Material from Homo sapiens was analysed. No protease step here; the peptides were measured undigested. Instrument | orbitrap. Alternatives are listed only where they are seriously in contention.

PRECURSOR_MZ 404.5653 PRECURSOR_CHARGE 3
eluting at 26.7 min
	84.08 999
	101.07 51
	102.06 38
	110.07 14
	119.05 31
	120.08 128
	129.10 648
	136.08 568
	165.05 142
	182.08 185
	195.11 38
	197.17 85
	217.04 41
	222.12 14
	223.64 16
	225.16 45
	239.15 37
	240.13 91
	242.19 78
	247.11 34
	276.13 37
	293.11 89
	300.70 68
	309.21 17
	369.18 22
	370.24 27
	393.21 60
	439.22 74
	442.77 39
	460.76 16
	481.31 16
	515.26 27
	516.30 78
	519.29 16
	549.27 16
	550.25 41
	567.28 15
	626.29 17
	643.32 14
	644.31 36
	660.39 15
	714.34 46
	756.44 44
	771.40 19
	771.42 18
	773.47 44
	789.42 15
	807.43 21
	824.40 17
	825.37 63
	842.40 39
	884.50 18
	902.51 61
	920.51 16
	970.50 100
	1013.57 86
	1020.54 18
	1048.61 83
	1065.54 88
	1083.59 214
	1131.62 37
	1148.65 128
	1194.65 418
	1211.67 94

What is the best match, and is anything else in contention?
KLKQFQKEY
Probability correct: 99%

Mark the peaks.
mz,ion
182.08,y1
439.22,y3
567.28,y4
714.34,y5
842.40,y6
970.50,y7
1083.59,y8
242.19,b2
773.47,b6
293.11,y2-18
549.27,y4-18
550.25,y4-17
824.40,y6-18
825.37,y6-17
225.16,b2-17
481.31,b4-17
756.44,b6-17
442.77,b7-17(2+)
1013.57,b8-17
1211.67,p
370.24,int. LKQ
84.08,immonium K-17
101.07,immonium Q
102.06,immonium E
120.08,immonium F
136.08,immonium Y

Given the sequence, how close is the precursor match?
The computed m/z is 404.5643; the error is therefore +2.5 ppm.

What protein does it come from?
DEP domain-containing protein 1A (DEPDC1, Q5TB30), residues 763 to 771.

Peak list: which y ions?
y1, y3, y4, y5, y6, y7 and y8.

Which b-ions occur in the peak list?
b2 and b6.